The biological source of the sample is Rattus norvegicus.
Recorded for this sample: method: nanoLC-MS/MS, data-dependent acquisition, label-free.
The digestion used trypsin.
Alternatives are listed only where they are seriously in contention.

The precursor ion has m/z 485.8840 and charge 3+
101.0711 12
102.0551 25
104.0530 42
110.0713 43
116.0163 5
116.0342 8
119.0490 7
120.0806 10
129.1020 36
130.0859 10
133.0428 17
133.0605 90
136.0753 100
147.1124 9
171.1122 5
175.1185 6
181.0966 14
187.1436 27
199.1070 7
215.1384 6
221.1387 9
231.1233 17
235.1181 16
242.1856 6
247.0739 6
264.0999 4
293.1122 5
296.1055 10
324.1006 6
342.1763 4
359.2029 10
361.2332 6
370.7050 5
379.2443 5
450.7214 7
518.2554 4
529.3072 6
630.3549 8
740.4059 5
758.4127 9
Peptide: IKHPTYC(cam)YEMN
Confidence in the match: 99%
Other contenders: none close
Calculated mass: 1454.6323 Da; Precursor error: -1.4 ppm; Explained intensity: 69%; Bonds covered: 6 of 10; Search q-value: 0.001; Source protein: Murinoglobulin-1 (Mug1, Q03626); Protein positions: 683-693; Organism: Rattus norvegicus; Precursor neutral mass: 1454.630 Da; Order not shown by the fragments: I1-K2, P4-Y6, Y8-E9
Fragment matches:
101.0711 12 n/a
102.0551 25 imm. E
104.0530 42 imm. M
110.0713 43 imm. H
116.0163 5 n/a
116.0342 8 y1-NH3
119.0490 7 n/a
120.0806 10 n/a
129.1020 36 n/a
130.0859 10 n/a
133.0428 17 imm. C(cam)
133.0605 90 y1
136.0753 100 imm. Y
147.1124 9 n/a
171.1122 5 internal PT-CO
175.1185 6 n/a
181.0966 14 internal PT-H2O
187.1436 27 n/a
199.1070 7 internal PT
215.1384 6 n/a
221.1387 9 n/a
231.1233 17 n/a
235.1181 16 internal HP
242.1856 6 b2
247.0739 6 y2-NH3
264.0999 4 y2
293.1122 5 internal YE
296.1055 10 internal YC(cam)-CO
324.1006 6 internal YC(cam)
342.1763 4 n/a
359.2029 10 n/a
361.2332 6 b3-H2O
370.7050 5 b6++
379.2443 5 b3
450.7214 7 b7++
518.2554 4 n/a
529.3072 6 n/a
630.3549 8 n/a
740.4059 5 b6
758.4127 9 n/a